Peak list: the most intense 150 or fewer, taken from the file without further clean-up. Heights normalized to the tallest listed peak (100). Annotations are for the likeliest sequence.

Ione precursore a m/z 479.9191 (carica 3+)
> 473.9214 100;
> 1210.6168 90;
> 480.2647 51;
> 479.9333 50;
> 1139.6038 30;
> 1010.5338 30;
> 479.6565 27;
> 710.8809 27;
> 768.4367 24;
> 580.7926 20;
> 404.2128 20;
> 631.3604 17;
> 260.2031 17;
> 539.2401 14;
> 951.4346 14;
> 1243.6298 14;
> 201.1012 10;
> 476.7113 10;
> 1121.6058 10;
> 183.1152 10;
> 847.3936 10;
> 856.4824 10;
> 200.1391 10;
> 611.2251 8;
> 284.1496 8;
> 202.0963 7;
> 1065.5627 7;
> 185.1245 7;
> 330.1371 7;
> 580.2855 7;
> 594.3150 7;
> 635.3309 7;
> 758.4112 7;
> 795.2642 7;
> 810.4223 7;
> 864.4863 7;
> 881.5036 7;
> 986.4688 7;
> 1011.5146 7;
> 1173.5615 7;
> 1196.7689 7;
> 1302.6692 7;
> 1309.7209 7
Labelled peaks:
| m/z | ion |
|---|---|
| 260.20 | y_2 +IK |
| 631.36 | y_5 +LEE |
| 768.44 | y_6 +H |
| 881.50 | y_7 +L |
| 1010.53 | y_8 +E |
| 1139.60 | y_9 +E |
| 1210.62 | y_10 +A |
| 1309.72 | y_11 +V |
| 404.21 | b_7++ |
| 864.49 | y_7-NH3 |
| 1121.61 | y_9-H2O |
| 539.24 | b_5-H2O |
| 580.79 | b_10-H2O++ |
| 200.14 | a_2 |
| 473.92 | p-H2O+++ |
| 479.93 | p+++ |
| 330.14 | internal AEE |
| 480.26 | p+++ isotope |
Proposed peptides:
* QVAEELHLEEIK (very strong)
Calculated mass: 1436.7511 Da
Mass error: -10.9 ppm
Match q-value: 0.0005
Measured neutral mass: 1436.735 Da

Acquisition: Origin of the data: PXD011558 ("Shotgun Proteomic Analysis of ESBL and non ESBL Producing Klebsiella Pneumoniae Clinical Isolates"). In terms of species, the sample is from Klebsiella pneumoniae subsp. pneumoniae KP5-1. Digestion protease: trypsin. Instrument of acquisition: TripleTOF 5600.